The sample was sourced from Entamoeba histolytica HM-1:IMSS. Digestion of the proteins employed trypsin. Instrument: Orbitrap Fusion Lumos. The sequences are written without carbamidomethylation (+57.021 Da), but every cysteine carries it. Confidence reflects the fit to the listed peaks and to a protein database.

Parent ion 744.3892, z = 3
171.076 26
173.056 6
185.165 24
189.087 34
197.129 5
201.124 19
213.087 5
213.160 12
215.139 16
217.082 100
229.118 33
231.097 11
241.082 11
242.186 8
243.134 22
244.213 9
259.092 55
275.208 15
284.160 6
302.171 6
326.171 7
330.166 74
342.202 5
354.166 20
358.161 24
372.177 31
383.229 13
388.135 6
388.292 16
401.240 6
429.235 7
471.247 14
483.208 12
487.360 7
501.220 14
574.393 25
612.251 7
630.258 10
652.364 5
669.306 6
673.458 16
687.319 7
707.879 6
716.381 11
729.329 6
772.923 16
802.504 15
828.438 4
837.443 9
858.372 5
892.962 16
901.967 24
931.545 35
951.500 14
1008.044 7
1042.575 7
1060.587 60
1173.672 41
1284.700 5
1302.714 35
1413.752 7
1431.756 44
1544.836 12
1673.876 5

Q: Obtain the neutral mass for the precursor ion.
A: 2230.146 Da, from (m/z − 1.00728) × 3.

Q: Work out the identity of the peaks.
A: 185.165: int. LV-CO; 189.087: a2; 201.124: int. DL-CO; 213.160: int. LV; 215.139: int. EI-CO; 217.082: b2; 229.118: int. DL; 231.097: int. EE-CO; 241.082: int. EE-H2O; 242.186: int. LK; 243.134: int. EI; 259.092: int. EE; 275.208: y2; 302.171: a3; 330.166: b3; 342.202: int. LVE; 354.166: int. EEI-H2O; 358.161: int. VEE; 372.177: int. EEI; 388.135: int. EEE; 388.292: y3; 401.240: a4; 429.235: b4; 471.247: int. LVEE; 487.360: y4; 501.220: int. EEIE; 574.393: y5; 669.306: b6-H2O; 673.458: y6; 687.319: b6; 716.381: y12(2+); 772.923: y13(2+); 802.504: y7; 828.438: y14-H2O(2+); 837.443: y14(2+); 892.962: y15-H2O(2+); 901.967: y15(2+); 931.545: y8; 951.500: y16(2+); 1008.044: y17(2+); 1042.575: y9-H2O; 1060.587: y9; 1173.672: y10; 1284.700: y11-H2O; 1302.714: y11; 1413.752: y12-H2O; 1431.756: y12; 1544.836: y13; 1673.876: y14

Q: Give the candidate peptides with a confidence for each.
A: TDLVEEIEELEEEVSVLKK
Est. probability: 0.99
Competing matches: nothing close

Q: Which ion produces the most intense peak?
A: m/z: 217.082 | Ion: b2 | Description: the first 2 residues (TD), charge 1+

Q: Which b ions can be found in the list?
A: b2, b3, b4 and b6.

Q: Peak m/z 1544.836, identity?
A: Identity of m/z 1544.836: y13 - the last 13 residues (IEELEEEVSVLKK), charge 1+.